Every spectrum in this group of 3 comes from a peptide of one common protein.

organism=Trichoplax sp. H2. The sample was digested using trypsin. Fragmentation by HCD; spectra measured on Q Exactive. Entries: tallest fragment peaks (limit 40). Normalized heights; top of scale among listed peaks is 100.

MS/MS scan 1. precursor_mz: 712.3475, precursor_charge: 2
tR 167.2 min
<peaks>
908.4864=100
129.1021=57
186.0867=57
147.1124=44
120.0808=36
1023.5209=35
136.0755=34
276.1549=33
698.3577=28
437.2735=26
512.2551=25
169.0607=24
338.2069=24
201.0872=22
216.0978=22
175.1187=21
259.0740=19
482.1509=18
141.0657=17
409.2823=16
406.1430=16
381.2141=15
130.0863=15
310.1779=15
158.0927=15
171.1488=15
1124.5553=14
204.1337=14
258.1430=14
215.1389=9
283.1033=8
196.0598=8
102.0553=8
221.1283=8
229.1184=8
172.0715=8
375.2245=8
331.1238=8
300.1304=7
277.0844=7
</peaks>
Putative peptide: ANNTDPISVMAYK
How sure: 0.99
Identified fragments:
129.1021: y1-H2O+
130.0863: y1-NH3+
136.0755: imm. Y
147.1124: y1+
158.0927: a2+
169.0607: b2-NH3+
186.0867: b2+
216.0978: internal NT
283.1033: b3-NH3+
300.1304: b3+
310.1779: y2+
331.1238: internal NTD
381.2141: y3+
512.2551: y4+
698.3577: y6+
908.4864: y8+
1023.5209: y9+
1124.5553: y10+

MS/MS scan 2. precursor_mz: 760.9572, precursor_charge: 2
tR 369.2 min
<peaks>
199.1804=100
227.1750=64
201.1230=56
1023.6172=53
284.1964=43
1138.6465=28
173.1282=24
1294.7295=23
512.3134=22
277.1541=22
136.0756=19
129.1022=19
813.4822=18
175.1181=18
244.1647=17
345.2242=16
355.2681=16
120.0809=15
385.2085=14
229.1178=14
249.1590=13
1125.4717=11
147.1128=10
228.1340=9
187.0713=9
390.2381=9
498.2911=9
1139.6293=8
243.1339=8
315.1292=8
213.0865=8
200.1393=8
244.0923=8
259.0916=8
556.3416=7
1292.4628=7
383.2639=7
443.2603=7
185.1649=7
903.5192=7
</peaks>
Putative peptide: IIGVDPLGSILAQPK
How sure: 0.99
Identified fragments:
129.1022: y1-H2O+
147.1128: y1+
173.1282: internal SI-CO
199.1804: a2+
201.1230: internal SI
213.0865: internal DP
227.1750: b2+
244.1647: y2+
284.1964: b3+
355.2681: a4+
383.2639: b4+
385.2085: internal IGVD
443.2603: y4+
498.2911: b5+
512.3134: y10++
556.3416: y5+
813.4822: y8+
1023.6172: y10+
1138.6465: y11+
1294.7295: y13+

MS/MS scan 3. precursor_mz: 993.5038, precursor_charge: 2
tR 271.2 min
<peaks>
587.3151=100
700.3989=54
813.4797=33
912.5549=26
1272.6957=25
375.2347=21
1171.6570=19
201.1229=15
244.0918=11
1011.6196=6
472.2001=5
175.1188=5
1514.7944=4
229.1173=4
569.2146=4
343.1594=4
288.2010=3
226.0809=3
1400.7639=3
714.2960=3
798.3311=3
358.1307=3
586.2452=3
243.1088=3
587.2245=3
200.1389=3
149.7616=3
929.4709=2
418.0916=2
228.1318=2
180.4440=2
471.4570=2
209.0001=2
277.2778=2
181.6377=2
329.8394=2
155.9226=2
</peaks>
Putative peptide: DLNENQTC[Carbamidomethyl]VVILPDSIR
How sure: 0.99
Identified fragments:
175.1188: y1+
200.1389: internal LN-CO
201.1229: a2+
226.0809: internal NE-H2O
228.1318: internal LN
229.1173: b2+
243.1088: internal NQ
244.0918: internal NE
288.2010: y2+
343.1594: b3+
375.2347: y3+
472.2001: b4+
569.2146: b5-NH3+
586.2452: b5+
587.3151: y5+
700.3989: y6+
714.2960: b6+
798.3311: b7-NH3+
813.4797: y7+
912.5549: y8+
1011.6196: y9+
1171.6570: y10+
1272.6957: y11+
1400.7639: y12+
1514.7944: y13+

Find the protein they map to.
Cystathionine beta-synthase (TRIADDRAFT_30632, B3S7J1, Trichoplax adhaerens).

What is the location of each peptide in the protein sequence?
IIGVDPLGSILAQPK (246-260), DLNENQTCVVILPDSIR (331-347), ANNTDPISVMAYK (442-454).

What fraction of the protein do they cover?
Coverage = 45/522 residues = 9%.